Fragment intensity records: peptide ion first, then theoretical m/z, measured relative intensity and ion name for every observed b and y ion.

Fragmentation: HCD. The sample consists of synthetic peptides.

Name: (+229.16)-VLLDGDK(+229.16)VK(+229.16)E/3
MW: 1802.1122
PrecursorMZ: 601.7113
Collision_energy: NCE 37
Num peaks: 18
329.2386 40 b1
442.3227 19 b2
481.3260 65 y4^2+
505.3183 12 y2
538.8394 3 y5^2+
555.4067 10 b3
567.3502 100 y6^2+
600.3737 8 b7^2+
604.3867 8 y3
624.8636 14 y7^2+
649.9078 6 b8^2+
670.4337 48 b4
681.4056 20 y8^2+
737.9477 35 y9^2+
842.4821 22 b6
1133.6930 2 y6
1248.7200 2 y7
1474.8881 2 y9

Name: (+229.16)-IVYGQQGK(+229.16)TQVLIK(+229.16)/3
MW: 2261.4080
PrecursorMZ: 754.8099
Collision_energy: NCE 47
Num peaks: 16
343.2543 100 b1
376.2757 51 y1
415.2891 3 y5^2+
442.3227 45 b2
489.3598 20 y2
602.4438 15 y3
605.3860 13 b3
662.4075 9 b4
666.9056 3 b8^2+
701.5123 5 y4
717.4294 1 b9^2+
781.4587 4 b10^2+
790.4661 8 b5
918.5247 3 b6
930.6185 2 y6
975.5461 3 b7

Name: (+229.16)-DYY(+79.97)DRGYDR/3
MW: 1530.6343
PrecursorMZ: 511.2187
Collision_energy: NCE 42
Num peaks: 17
175.1190 100 y1
227.1082 1 y3^2+
290.1459 15 y2
333.6695 50 y5^2+
345.1971 57 b1
391.1830 5 y6^2+
453.2092 14 y3
508.2605 52 b2
510.2307 60 y4
511.7127 13 b5^2+
512.6978 6 y7^2+
540.2234 6 b6^2+
594.2295 31 y8^2+
621.7551 6 b7^2+
679.2686 20 b8^2+
751.2902 12 b3
866.3171 17 b4

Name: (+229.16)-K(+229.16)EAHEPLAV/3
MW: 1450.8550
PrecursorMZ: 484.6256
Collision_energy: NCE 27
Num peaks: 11
118.0863 8 y1
189.1234 15 y2
358.7390 1 b2^2+
394.2575 1 b3^2+
399.2602 11 y4
462.7870 19 b4^2+
527.3083 100 b5^2+
528.3028 11 y5
575.8347 10 b6^2+
632.3767 32 b7^2+
667.8953 19 b8^2+

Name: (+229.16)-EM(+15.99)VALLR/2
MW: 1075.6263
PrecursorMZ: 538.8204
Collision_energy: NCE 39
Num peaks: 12
175.1190 100 y1
288.2030 6 y2
359.2128 24 b1
401.2871 3 y3
472.3242 5 y4
506.2482 6 b2
571.3926 12 y5
605.3166 11 b3
676.3537 17 b4
718.4280 1 y6
789.4378 14 b5
902.5219 3 b6

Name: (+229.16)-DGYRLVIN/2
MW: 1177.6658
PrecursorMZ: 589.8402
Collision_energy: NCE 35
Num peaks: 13
133.0608 30 y1
246.1448 21 y2
345.1971 37 b1
361.1952 64 b4^2+
402.2186 9 b2
417.7372 27 b5^2+
467.2714 100 b6^2+
523.8134 86 b7^2+
565.2819 18 b3
614.3984 2 y5
834.4671 30 b5
933.5355 9 b6
1046.6196 2 b7

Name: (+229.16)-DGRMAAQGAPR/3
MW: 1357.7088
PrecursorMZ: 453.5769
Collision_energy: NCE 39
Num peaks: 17
172.1080 4 y3^2+
175.1190 93 y1
272.1717 23 y2
279.6635 39 b3^2+
345.1971 29 b1
380.7023 6 b5^2+
400.2303 46 y4
402.2186 15 b2
416.2209 14 b6^2+
480.2502 22 b7^2+
507.7667 100 y10^2+
508.7609 70 b8^2+
528.2889 28 y5
544.2794 44 b9^2+
599.3260 26 y6
670.3631 19 y7
801.4036 16 y8

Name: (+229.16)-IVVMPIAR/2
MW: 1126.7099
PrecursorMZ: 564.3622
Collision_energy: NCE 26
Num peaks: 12
175.1190 68 y1
246.1561 5 y2
343.2543 75 b1
442.3227 32 b2
456.2929 9 y4
541.3911 26 b3
587.3334 22 y5
672.4316 66 b4
686.4018 33 y6
785.4702 100 y7
882.5684 33 b6
953.6055 46 b7

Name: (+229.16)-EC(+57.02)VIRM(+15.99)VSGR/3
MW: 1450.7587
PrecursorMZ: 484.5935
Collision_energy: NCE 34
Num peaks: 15
175.1190 64 y1
232.1404 18 y2
319.1725 45 y3
359.2128 27 b1
418.2408 55 y4
444.2522 91 b5^2+
517.7698 9 b6^2+
519.2435 73 b2
547.2839 18 y9^2+
565.2762 18 y5
567.3041 9 b7^2+
610.8201 18 b8^2+
618.3119 100 b3
639.3308 27 b9^2+
731.3959 18 b4

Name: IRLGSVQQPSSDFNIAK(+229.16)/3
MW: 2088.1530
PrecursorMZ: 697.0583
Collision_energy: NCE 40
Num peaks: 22
270.1924 5 b2
376.2757 63 y1
377.7321 1 b7^2+
383.2765 1 b3
440.2980 2 b4
441.7614 2 b8^2+
447.3128 100 y2
527.3300 13 b5
560.3969 24 y3
626.3984 22 b6
674.4398 21 y4
754.4570 30 b7
821.5082 7 y5
825.4385 2 y13^2+
882.5156 32 b8
936.5352 8 y6
1023.5672 4 y7
1066.6003 2 b10
1110.5992 3 y8
1207.6520 5 y9
1268.6593 17 b12
1529.7706 3 b14

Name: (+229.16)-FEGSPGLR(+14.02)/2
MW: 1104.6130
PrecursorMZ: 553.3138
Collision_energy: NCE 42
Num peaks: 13
189.1346 100 y1
302.2187 2 y2
359.2401 1 y3
377.2386 20 b1
456.2929 13 y4
506.2812 15 b2
543.3250 2 y5
563.3027 14 b3
600.3464 19 y6
650.3347 32 b4
729.3890 9 y7
804.4089 26 b6
917.4930 5 b7

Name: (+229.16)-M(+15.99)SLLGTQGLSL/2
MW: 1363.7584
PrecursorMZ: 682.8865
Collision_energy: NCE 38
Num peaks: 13
132.1019 26 y1
219.1339 86 y2
332.2180 2 y3
377.2056 12 b1
389.2395 1 y4
464.2376 21 b2
577.3217 89 b3
690.4058 100 b4
747.4272 60 b5
848.4749 44 b6
976.5335 20 b7
1033.5549 68 b8
1146.6390 3 b9